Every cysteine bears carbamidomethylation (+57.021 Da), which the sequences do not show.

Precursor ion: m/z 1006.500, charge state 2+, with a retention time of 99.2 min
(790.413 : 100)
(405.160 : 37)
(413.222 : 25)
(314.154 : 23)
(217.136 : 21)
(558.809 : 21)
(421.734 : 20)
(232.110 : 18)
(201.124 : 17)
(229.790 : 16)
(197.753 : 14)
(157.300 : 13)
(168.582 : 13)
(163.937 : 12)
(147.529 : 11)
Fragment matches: 790.413 y7 | 405.160 b3 | 217.136 a2 | 201.124 internal SL
Potential peptides:
1. MLCVFDIETIPSVSLCK	possible, 60%
2. anything else	possible, 40%

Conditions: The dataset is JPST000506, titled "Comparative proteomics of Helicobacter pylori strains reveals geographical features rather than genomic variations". Experimental condition: organism: Helicobacter pylori. Cleaved with trypsin.